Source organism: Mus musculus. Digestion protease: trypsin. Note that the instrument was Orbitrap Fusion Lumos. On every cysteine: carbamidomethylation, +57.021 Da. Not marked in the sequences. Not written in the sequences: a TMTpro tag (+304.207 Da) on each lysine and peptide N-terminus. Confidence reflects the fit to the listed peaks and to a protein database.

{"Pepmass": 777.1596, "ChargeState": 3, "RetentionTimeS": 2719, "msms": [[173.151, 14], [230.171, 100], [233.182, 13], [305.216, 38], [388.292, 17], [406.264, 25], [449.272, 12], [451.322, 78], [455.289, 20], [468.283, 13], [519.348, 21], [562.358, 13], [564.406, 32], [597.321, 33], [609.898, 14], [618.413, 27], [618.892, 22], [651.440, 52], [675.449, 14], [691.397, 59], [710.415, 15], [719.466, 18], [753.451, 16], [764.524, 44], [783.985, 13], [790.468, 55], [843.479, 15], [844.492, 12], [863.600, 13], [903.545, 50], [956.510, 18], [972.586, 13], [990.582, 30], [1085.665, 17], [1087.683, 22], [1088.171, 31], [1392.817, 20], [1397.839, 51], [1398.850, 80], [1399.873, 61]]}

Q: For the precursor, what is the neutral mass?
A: 2328.457 Da, where the mass equals 3 times (m/z − 1.00728).

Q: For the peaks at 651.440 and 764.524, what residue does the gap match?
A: The spacing of 113.084 matches leucine or isoleucine (L/I), whose residue mass is 113.084.

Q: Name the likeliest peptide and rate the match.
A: TLVTLGKEDLSIK, almost certain, 99%

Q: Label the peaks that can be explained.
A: 305.216 = whole tag; 406.264 = b1; 451.322 = y1; 519.348 = b2; 564.406 = y2; 618.413 = b3; 651.440 = y3; 719.466 = b4; 764.524 = y4; 790.468 = int. KEDL; 990.582 = y6-H2O

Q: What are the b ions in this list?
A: b1, b2, b3 and b4.

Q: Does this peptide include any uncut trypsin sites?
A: The sequence shows 1: after K7.

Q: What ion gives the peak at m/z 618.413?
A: The peak at m/z 618.413 is assigned to b3, which represents the first 3 residues (TLV), charge 1+.